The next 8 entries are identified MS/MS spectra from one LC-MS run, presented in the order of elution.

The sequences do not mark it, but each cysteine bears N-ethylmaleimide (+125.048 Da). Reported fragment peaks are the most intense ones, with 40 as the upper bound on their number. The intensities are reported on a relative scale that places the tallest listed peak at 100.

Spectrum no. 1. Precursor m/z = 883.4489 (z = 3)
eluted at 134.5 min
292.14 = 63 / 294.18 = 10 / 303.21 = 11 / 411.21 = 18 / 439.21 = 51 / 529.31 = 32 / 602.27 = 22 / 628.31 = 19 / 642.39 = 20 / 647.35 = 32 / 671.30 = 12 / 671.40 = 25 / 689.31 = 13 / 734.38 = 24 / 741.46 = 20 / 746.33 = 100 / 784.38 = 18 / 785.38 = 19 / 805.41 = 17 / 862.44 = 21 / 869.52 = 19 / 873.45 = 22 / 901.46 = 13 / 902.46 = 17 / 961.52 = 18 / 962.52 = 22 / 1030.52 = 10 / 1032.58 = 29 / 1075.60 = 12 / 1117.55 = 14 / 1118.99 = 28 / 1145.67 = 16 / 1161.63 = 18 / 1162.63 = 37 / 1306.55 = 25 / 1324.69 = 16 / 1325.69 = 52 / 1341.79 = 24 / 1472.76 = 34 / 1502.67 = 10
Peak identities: 303.21 (y2 +KR); 529.31 (y4 +PE); 642.39 (y5 +L); 741.46 (y6 +V); 869.52 (y7 +Q); 1032.58 (y8 +Y); 1145.67 (y9 +L); 1341.79 (y11 +PV); 671.40 (y11^2); 1306.55 (b11); 1502.67 (b13 +PV)
Potential peptides:
* KIEAEM[Oxidation]EDNETPVLYQVLPEKR isolated at M+1 | 0.90
Modified residues: oxidation on M6
Chemical formula: C115H187N29O40S
Source protein: LD45152p (Sf3b2, Q9VQK7)
Protein's organism: Drosophila melanogaster
Measured neutral mass: 2647.325 Da (M+1 peak)

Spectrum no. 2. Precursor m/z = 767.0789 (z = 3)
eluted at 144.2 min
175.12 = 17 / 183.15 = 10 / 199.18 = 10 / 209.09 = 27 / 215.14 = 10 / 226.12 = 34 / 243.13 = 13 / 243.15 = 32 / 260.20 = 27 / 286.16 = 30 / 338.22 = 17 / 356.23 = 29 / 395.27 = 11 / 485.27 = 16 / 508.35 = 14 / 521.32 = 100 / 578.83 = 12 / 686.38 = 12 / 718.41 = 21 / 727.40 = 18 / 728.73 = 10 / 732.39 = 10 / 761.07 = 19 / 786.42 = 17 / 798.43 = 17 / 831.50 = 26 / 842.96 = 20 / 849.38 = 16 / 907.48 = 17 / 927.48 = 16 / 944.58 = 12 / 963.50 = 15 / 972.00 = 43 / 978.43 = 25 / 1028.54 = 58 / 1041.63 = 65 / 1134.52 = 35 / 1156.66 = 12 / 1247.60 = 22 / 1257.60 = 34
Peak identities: 260.20 (y2 +IK); 718.41 (y6); 831.50 (y7 +L); 944.58 (y8 +L); 1041.63 (y9 +P); 521.32 (y9^2); 1156.66 (y10 +D); 578.83 (y10^2); 686.38 (y12^2 +TN); 786.42 (y14^2 +AE); 842.96 (y15^2 +L); 907.48 (y16^2 +E); 972.00 (y17^2 +E); 728.73 (y19^3 +KL); 243.15 (b2 +NK); 356.23 (b3 +L); 485.27 (b4 +E); 727.40 (b6 +EL); 798.43 (b7 +A); 927.48 (b8 +E); 1257.60 (b11 +TND); 963.50 (y17-NH3^2); 226.12 (b2-NH3); 338.22 (b3-H2O); 761.07 (precursor-NH3^3); 215.14 (LE-CO internal); 243.13 (LE internal)
Potential peptides:
* NKLEELAETNDPLLNKSEIK isolated at M+1 | 0.98
Modified residues: none
Chemical formula: C99H168N26O36
Measured neutral mass: 2298.215 Da (M+1 peak)

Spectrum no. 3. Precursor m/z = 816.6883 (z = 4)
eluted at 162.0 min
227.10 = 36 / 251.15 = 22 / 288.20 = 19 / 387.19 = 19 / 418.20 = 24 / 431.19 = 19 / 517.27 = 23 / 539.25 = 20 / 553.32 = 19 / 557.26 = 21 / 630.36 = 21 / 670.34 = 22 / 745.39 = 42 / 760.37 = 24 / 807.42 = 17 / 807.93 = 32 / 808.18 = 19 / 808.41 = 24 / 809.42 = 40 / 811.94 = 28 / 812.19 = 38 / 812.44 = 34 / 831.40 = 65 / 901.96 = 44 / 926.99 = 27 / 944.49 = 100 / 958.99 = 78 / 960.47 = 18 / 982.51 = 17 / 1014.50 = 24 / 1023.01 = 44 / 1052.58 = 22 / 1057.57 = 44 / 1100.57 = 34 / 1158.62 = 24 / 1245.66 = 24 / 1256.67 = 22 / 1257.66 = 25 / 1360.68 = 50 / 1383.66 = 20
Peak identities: 288.20 (y2 +LR); 745.39 (y13^2); 809.42 (y14^2 +Q); 901.96 (y16^2 +GQ); 958.99 (y17^2 +N); 1023.01 (y18^2 +Q); 553.32 (b10^2); 926.99 (y17-CH4SO^2); 1014.50 (y18-NH3^2); 811.94 (precursor-H2O^4); 812.19 (precursor-NH3^4); 812.44 (precursor-NH3^4 13C)
Potential peptides:
* ELKVTHLLGNIQNGQQSEEARQM[Oxidation]AAVLLR isolated at M+1 | 0.90
Modified residues: oxidation on M23
Chemical formula: C138H236N44O45S
Source protein: FI07923p (Karybeta3, Q9VN44)
Protein's organism: Drosophila melanogaster
Measured neutral mass: 3262.724 Da (M+1 peak)

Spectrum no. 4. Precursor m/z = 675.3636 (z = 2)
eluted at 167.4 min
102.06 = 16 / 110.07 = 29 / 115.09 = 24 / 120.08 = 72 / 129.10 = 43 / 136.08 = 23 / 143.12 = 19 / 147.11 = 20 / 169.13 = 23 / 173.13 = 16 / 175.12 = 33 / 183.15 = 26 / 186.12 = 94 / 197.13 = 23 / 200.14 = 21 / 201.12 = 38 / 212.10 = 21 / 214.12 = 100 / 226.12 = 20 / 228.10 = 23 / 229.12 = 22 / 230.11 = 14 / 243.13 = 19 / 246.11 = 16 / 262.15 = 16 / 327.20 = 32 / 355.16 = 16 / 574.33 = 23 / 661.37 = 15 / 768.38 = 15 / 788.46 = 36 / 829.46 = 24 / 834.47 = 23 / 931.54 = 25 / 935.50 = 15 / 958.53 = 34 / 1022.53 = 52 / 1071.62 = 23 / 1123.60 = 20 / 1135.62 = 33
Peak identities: 175.12 (y1 +R); 262.15 (y2 +S); 574.33 (y6); 788.46 (y8 +LT); 935.50 (y9 +M[Oxidation]); 1022.53 (y10 +S); 1135.62 (y11 +L); 214.12 (b2 +NV); 327.20 (b3 +L); 958.53 (y10-CH4SO); 1071.62 (y11-CH4SO); 186.12 (a2)
Potential peptides:
* NVLSM[Oxidation]LTAAAVSR isolated at M+1 | 0.90
Modified residues: oxidation on M5
Chemical formula: C56H101N17O19S
Source protein: DNA repair protein Rev1 (Rev1, Q9W0P2)
Protein's organism: Drosophila melanogaster
Measured neutral mass: 1348.713 Da (M+1 peak)

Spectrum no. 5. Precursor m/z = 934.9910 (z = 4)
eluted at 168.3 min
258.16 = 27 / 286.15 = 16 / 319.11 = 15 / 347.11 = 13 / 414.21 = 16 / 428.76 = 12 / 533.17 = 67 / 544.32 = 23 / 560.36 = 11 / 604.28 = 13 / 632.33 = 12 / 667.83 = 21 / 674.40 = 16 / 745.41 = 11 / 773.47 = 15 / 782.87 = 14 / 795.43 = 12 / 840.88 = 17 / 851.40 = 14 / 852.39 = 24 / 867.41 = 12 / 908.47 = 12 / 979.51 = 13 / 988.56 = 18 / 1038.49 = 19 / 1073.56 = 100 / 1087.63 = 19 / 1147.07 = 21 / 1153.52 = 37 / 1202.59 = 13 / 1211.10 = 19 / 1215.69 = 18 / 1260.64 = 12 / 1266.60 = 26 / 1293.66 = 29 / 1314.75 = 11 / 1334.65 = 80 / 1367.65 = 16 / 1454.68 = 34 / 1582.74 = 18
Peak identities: 851.40 (y7); 1293.66 (y11); 1073.56 (y19^2); 1147.07 (y20^2 +M[Oxidation]); 1211.10 (y21^2 +Q); 1260.64 (y22^2 +V); 560.36 (b5); 674.40 (b6 +N); 773.47 (b7 +V); 988.56 (b9 +TN); 1087.63 (b10 +V); 544.32 (b10^2); 1215.69 (b11 +Q); 1314.75 (b12 +V); 795.43 (b14^2 +QM[Oxidation]); 1202.59 (y21-NH3^2); 428.76 (b8-H2O^2)
Potential peptides:
* HLPLVNVTNVQVQM[Oxidation]PGLNNTQKPVFVSTNPYNR isolated at M+2 | 0.90
Modified residues: oxidation on M14
Chemical formula: C165H264N48O49S
Source protein: Protein tudor (tud, P25823)
Protein's organism: Drosophila melanogaster
Measured neutral mass: 3735.935 Da (M+2 peak)

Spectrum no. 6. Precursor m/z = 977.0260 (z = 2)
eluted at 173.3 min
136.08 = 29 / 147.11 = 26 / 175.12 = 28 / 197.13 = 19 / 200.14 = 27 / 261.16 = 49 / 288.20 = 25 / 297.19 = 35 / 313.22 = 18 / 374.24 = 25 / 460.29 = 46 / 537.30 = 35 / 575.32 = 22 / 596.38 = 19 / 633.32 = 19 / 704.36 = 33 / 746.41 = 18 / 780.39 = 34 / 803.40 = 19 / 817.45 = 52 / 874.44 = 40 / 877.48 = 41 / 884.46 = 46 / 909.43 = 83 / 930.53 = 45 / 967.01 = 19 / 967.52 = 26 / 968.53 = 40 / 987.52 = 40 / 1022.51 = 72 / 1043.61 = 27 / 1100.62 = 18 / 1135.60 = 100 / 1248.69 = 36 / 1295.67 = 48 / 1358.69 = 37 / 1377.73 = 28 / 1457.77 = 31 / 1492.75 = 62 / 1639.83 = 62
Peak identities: 147.11 (y1 +K); 261.16 (y2 +N); 374.24 (y3 +L); 537.30 (y4 +Y); 780.39 (y6 +NE); 909.43 (y7 +E); 1022.51 (y8 +I); 1135.60 (y9 +L); 1248.69 (y10 +I); 1377.73 (y11 +E); 1492.75 (y12 +D); 1639.83 (y13 +F); 884.46 (y14^2 +K); 313.22 (b3 +LAK); 460.29 (b4 +F); 575.32 (b5 +D); 704.36 (b6 +E); 817.45 (b7 +I); 930.53 (b8 +L); 1043.61 (b9 +I); 967.52 (precursor-H2O^2); 200.14 (AK internal); 136.08 (imm. Y)
Potential peptides:
* LAKFDEILIENEYLNK isolated at M+1 | 0.99
Modified residues: none
Chemical formula: C90H142N20O28
Source protein: Golgin-245 (Golgin245, Q9W1R3)
Protein's organism: Drosophila melanogaster
Measured neutral mass: 1952.037 Da (M+1 peak)

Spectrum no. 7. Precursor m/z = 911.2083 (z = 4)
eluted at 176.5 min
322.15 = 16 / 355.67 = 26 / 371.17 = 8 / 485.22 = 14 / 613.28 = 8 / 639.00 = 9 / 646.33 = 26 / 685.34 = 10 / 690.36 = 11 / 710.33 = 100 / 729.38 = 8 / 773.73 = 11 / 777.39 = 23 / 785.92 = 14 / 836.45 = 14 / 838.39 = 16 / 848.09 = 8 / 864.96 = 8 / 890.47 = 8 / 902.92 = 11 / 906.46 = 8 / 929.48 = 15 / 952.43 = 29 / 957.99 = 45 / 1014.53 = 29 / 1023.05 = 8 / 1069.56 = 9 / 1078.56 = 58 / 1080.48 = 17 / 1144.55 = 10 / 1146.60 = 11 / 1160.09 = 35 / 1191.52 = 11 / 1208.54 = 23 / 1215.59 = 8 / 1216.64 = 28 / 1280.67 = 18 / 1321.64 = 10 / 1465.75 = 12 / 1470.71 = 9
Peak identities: 322.15 (y2 +M[Oxidation]R); 485.22 (y3 +Y); 613.28 (y4 +Q); 710.33 (y5 +P); 355.67 (y5^2); 838.39 (y6 +Q); 952.43 (y7 +N); 1080.48 (y8 +Q); 1208.54 (y9 +Q); 1321.64 (y10 +L); 729.38 (b12^2); 785.92 (b13^2 +I); 836.45 (b14^2 +T); 864.96 (b15^2 +G); 929.48 (b16^2 +E); 957.99 (b17^2 +G); 639.00 (b17^3); 1014.53 (b18^2 +L); 1078.56 (b19^2 +Q); 1160.09 (b20^2 +Y); 773.73 (b20^3); 1216.64 (b21^2 +L); 1280.67 (b22^2 +Q); 1465.75 (b25^2 +QNQ); 646.33 (y5-CH4SO); 1144.55 (y9-CH4SO); 1191.52 (y9-NH3); 1069.56 (b19-H2O^2); 906.46 (precursor-NH3^4); 371.17 (QQN internal)
Potential peptides:
* KLSHLLATHDLCITGEGLQYLQQNQPQYM[Oxidation]R isolated at M+2 | 0.99
Modified residues: oxidation on M29
Chemical formula: C159H251N45O49S2
Measured neutral mass: 3640.804 Da (M+2 peak)

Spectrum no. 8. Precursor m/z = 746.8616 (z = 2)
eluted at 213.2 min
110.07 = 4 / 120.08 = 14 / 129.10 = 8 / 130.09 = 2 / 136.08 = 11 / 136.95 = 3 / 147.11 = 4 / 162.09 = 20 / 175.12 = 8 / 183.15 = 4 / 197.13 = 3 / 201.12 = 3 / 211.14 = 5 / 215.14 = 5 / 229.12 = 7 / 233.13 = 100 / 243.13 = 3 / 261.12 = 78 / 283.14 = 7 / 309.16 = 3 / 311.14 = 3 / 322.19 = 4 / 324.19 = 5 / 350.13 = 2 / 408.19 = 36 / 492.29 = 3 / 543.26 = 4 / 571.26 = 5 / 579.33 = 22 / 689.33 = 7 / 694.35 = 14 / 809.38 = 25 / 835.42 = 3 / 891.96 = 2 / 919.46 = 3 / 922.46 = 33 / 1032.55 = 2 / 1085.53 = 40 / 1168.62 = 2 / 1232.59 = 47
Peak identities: 175.12 (y1 +R); 322.19 (y2 +F); 492.29 (y4 +GI); 579.33 (y5 +S); 694.35 (y6 +D); 809.38 (y7 +D); 922.46 (y8 +L); 1085.53 (y9 +Y); 543.26 (y9^2); 1232.59 (y10 +F); 261.12 (b2 +[Delta:H(2)C(2)]-AY); 408.19 (b3 +F); 571.26 (b4 +Y); 689.33 (y11-H2O^2); 233.13 (a2); 201.12 (LD-CO internal); 229.12 (LD internal); 283.14 (YF-CO internal); 311.14 (YF internal); 120.08 (imm. F); 136.08 (imm. Y)
Potential peptides:
* [Delta:H(2)C(2)]-AYFYLDDSGIFR | 0.85
* anything else | 0.15
Modified residues: an acetaldehyde adduct on the N-terminus
Error: +3.5 ppm
Source protein: Hypoxia up-regulated protein 1 (Grp170, O46067)
Protein's organism: Drosophila melanogaster
Measured neutral mass: 1491.709 Da

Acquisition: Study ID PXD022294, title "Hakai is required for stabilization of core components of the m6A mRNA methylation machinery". The sample was taken from Drosophila melanogaster. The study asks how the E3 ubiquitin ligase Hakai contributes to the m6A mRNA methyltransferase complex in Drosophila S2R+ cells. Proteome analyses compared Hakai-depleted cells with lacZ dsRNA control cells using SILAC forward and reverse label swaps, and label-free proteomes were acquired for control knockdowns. Conditions of this sample: strain: S2R+; material: cells; genotype: control knockdown (lacZ dsRNA). Enzyme: trypsin. Instrument used: Q Exactive Plus. Fragmentation used: HCD.